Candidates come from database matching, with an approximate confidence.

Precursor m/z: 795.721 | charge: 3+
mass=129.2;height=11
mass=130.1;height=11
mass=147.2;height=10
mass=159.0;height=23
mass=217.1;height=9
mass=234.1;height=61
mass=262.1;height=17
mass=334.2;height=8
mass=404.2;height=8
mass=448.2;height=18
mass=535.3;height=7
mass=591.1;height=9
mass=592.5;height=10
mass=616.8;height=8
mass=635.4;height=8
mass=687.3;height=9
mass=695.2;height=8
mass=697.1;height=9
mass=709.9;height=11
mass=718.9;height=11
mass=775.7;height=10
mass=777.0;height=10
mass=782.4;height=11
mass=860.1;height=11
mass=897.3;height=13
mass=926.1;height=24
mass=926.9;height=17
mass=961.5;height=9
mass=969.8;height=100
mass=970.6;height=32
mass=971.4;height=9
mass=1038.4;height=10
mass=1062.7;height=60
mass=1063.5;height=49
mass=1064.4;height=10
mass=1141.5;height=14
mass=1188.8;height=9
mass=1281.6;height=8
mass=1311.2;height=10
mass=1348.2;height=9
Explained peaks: y1 +K 147.2, y8 970.6, y11++ +YFR 718.9, y15++ 926.1, y16++ +S 969.8, y17++ +W 1062.7, b2 +NF 262.1, b3 +W 448.2, b4 +S 535.3, y1-H2O 129.2, a2 234.1, immonium W 159.0, y8 iso1 971.4
Putative IDs:
* NFWSGLEDYFRHLETELTK (99%)
PTMs: none; Molecular formula: C110H157N27O33; Calculated mass: 2384.1437 Da; Bond coverage: 6 of 18; Protein: Protein Aster-B (Gramd1b, Q80TI0); Measured neutral mass: 2384.141 Da; Residues whose order the peaks leave open: N1-F2, G5-D8, Y9-R11, H12-T18

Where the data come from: This sample is of Mus musculus origin. Protease used: trypsin. The mass spectrometer used was Orbitrap Fusion Lumos, with HCD as the fragmentation method. Low-resolution MS/MS; allow 0.5 m/z on fragment masses.